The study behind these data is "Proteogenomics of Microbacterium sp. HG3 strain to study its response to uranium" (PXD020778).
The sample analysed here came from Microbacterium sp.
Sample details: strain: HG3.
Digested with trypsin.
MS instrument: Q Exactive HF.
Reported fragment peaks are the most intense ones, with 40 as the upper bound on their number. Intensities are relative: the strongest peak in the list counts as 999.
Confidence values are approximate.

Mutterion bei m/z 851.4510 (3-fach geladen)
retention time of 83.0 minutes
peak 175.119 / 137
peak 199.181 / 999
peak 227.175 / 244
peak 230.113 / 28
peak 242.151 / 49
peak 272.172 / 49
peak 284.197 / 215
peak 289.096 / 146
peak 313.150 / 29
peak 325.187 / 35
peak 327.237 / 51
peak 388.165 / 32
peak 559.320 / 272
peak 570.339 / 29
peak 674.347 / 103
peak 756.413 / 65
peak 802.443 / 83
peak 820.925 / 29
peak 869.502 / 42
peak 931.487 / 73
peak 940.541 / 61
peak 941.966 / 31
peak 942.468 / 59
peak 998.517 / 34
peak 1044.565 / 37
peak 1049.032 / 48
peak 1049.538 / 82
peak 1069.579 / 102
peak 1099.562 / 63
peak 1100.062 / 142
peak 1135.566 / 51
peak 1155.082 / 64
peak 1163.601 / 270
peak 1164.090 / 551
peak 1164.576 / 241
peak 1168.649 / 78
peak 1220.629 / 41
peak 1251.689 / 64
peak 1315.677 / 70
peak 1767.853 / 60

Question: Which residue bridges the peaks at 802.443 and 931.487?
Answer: The spacing comes out at 129.044. That corresponds to glutamate (E), residue mass 129.043.

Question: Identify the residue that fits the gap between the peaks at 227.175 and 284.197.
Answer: Subtraction gives 57.022, which matches the residue mass of glycine (G) (57.021).

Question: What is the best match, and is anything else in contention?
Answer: LIGATTLNEYREFIEKDAALER - 0.99

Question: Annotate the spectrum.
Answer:
ion	m/z
y1	175.12
a2	199.18
b2	227.18
int. GAT	230.11
int. IGA	242.15
b3	284.20
y5	559.32
y6	674.35
y7	802.44
y8	931.49
y15 2+	941.97
y15 2+ isotope	942.47
y16 2+	998.52
y9	1044.57
y17 2+	1049.03
y17 2+ isotope	1049.54
y18 2+	1099.56
y18 2+ isotope	1100.06
y20-NH3 2+	1155.08
y20 2+	1163.60